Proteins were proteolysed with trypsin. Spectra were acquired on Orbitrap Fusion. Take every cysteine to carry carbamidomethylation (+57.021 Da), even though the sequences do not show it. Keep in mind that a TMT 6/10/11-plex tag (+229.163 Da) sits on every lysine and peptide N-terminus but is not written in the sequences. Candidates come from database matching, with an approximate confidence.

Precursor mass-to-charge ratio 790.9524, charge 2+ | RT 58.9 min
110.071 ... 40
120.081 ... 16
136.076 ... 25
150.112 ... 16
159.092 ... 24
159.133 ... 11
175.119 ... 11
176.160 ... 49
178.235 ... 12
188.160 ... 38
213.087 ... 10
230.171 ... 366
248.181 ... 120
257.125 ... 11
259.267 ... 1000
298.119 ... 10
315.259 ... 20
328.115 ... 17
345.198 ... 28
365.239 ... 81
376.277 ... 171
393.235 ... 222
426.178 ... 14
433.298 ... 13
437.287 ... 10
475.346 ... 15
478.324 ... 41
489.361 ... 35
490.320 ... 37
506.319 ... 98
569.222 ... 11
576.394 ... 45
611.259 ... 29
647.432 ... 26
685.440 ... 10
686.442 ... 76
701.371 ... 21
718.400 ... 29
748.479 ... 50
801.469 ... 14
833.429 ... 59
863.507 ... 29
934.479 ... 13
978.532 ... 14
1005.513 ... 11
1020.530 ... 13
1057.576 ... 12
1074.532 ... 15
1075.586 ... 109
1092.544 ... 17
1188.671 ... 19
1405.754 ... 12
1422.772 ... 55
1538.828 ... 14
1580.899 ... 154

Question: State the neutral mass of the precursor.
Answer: With 1.00728 as the proton mass, (m/z − 1.00728) × 2 = 1579.890 Da.

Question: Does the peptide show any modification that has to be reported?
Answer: None to report.

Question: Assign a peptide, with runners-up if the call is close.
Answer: YLPDDTASIK [0.99]

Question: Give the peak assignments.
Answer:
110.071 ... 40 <unknown>
120.081 ... 16 <unknown>
136.076 ... 25 <imm(Y)>
150.112 ... 16 <unknown>
159.092 ... 24 <unknown>
159.133 ... 11 <unknown>
175.119 ... 11 <unknown>
176.160 ... 49 <unknown>
178.235 ... 12 <unknown>
188.160 ... 38 <unknown>
213.087 ... 10 <unknown>
230.171 ... 366 <tag ion>
248.181 ... 120 <unknown>
257.125 ... 11 <unknown>
259.267 ... 1000 <unknown>
298.119 ... 10 <unknown>
315.259 ... 20 <unknown>
328.115 ... 17 <PDD internal>
345.198 ... 28 <unknown>
365.239 ... 81 <a1>
376.277 ... 171 <y1>
393.235 ... 222 <b1>
426.178 ... 14 <unknown>
433.298 ... 13 <unknown>
437.287 ... 10 <unknown>
475.346 ... 15 <unknown>
478.324 ... 41 <a2>
489.361 ... 35 <y2>
490.320 ... 37 <unknown>
506.319 ... 98 <b2>
569.222 ... 11 <unknown>
576.394 ... 45 <y3>
611.259 ... 29 <unknown>
647.432 ... 26 <y4>
685.440 ... 10 <unknown>
686.442 ... 76 <unknown>
701.371 ... 21 <unknown>
718.400 ... 29 <b4>
748.479 ... 50 <y5>
801.469 ... 14 <unknown>
833.429 ... 59 <b5>
863.507 ... 29 <y6>
934.479 ... 13 <b6>
978.532 ... 14 <y7>
1005.513 ... 11 <b7>
1020.530 ... 13 <unknown>
1057.576 ... 12 <y8-H2O>
1074.532 ... 15 <b8-H2O>
1075.586 ... 109 <y8>
1092.544 ... 17 <b8>
1188.671 ... 19 <y9>
1405.754 ... 12 <unknown>
1422.772 ... 55 <unknown>
1538.828 ... 14 <unknown>
1580.899 ... 154 <parent>

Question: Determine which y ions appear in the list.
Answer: y1, y2, y3, y4, y5, y6, y7, y8 and y9.